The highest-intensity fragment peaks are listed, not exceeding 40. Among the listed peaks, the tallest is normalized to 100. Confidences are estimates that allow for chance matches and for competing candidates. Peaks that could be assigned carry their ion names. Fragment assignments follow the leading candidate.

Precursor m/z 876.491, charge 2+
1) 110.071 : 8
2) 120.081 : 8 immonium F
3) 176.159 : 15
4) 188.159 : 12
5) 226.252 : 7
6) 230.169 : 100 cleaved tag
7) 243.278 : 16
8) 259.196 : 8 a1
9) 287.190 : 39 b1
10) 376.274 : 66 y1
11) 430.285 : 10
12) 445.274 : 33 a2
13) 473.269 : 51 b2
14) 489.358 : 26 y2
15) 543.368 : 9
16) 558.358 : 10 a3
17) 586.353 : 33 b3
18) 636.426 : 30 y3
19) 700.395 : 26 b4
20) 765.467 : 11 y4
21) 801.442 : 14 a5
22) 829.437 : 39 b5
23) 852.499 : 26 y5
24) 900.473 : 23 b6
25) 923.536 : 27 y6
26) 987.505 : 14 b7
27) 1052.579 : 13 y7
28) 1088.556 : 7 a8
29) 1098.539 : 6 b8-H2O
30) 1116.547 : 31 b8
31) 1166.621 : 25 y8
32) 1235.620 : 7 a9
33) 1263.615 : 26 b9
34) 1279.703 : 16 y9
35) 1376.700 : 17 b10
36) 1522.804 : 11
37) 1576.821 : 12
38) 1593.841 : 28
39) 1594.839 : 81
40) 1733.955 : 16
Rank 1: [+229.1629]-GWLNEASEFLK[+229.1629], 0.99
PTMs: a TMT 6/10/11-plex tag on the N-terminus and a TMT 6/10/11-plex tag on K11 | Chemical formula: C76[13C]8H128N16[15N]2O22 | Calculated mass: 1750.9660 Da | Share of listed intensity explained: 76% | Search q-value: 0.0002

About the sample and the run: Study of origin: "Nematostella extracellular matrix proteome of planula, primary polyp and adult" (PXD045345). Biological source: Nematostella vectensis. Recorded for this sample: material: decellularized mesoglea (extracellular matrix). Proteolysis: trypsin. MS instrument: Q Exactive.